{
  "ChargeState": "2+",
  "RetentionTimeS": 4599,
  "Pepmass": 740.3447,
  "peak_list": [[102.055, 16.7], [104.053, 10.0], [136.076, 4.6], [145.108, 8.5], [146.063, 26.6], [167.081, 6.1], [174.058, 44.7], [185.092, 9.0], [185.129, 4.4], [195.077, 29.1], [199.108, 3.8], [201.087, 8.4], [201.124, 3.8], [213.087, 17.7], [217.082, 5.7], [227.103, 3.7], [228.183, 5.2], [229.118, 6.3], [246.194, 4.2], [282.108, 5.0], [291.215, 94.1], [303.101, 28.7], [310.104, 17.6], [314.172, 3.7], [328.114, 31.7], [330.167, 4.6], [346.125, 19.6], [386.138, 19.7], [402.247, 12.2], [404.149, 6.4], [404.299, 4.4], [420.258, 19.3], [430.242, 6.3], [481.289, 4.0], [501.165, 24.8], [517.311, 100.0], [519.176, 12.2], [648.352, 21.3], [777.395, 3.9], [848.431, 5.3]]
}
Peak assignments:
291.215  y1 +K(+144.10)
420.258  y2 +E
517.311  y3 +P
648.352  y4 +M
777.395  y5 +E
848.431  y6 +A
174.058  b1 +(+42.01)-M
303.101  b2 +E
404.149  b3 +T
519.176  b4 +D
402.247  y2-H2O
386.138  b3-H2O
501.165  b4-H2O
146.063  a1
185.129  internal LA
199.108  internal PE-CO
201.087  internal AE
201.124  internal DL-CO
217.082  internal TD
227.103  internal PE
229.118  internal DL
314.172  internal LAE
328.114  internal ETD-H2O
330.167  internal TDL
346.125  internal ETD
102.055  imm(E)
104.053  imm(M)
Likeliest peptide: (+42.01)-METDLAEMPEK(+144.10) 0.99
Formula: C59[13C]3H102N13[15N]O23S2
Precursor mass error: -0.4 ppm
Matched intensity: 82%
Bonds covered: 10 of 10
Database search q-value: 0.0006
Order taken from the database: none

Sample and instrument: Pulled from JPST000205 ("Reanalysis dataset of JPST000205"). The sample was prepared from Homo sapiens. Recorded for this sample: strain: HCT116; material: cells; health: colorectal cancer; itraq mix: metastatic clone (116, 117) vs non-metastatic parent clone (114, 115). Peptides were generated by digestion with trypsin. Analysis was carried out on LTQ Orbitrap Velos.